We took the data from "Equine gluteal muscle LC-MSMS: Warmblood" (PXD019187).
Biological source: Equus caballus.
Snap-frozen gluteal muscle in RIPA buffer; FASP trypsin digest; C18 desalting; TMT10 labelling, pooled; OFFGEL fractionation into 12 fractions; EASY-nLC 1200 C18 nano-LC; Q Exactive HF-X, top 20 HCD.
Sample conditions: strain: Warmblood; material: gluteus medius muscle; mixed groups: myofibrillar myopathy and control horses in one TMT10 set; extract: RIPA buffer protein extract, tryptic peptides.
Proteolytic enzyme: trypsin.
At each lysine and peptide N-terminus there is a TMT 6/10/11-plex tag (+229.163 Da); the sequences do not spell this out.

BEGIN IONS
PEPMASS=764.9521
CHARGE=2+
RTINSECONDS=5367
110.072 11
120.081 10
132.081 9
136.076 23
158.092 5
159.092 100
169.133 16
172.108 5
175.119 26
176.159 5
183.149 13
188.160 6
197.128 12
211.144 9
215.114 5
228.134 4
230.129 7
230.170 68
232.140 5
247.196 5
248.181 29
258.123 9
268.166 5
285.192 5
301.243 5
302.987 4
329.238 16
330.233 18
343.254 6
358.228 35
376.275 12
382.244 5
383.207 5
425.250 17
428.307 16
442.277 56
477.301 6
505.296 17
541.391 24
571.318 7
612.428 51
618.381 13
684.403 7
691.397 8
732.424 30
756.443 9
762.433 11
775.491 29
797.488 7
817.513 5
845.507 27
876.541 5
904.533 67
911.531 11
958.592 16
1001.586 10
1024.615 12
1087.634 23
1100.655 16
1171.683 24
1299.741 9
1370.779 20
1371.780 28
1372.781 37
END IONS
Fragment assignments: 175.119 = y1 +R | 232.140 = y2 +G | 442.277 = y4 +PL | 571.318 = y5 +E | 684.403 = y6 +L | 797.488 = y7 +L | 911.531 = y8 +N | 1024.615 = y9 +L | 1171.683 = y10 +F | 358.228 = b1 +Q | 505.296 = b2 +F | 618.381 = b3 +L | 732.424 = b4 +N | 845.507 = b5 +L | 958.592 = b6 +L | 1087.634 = b7 +E | 158.092 = y1-NH3 | 215.114 = y2-NH3 | 425.250 = y4-NH3 | 330.233 = a1 | 477.301 = a2 | 817.513 = a5 | 756.443 = precursor-NH3^2 | 268.166 = int(PLG) | 120.081 = imm. F | 230.170 = cleaved tag
Shortlist:
  QFLNLLEPLGR, 0.99
Modifications: only the fixed ones
Elemental formula: C68[13C]4H118N17[15N]O18
From protein: Spectrin beta chain (SPTB, A0A3Q2HTV6)
Position in protein: 1459-1469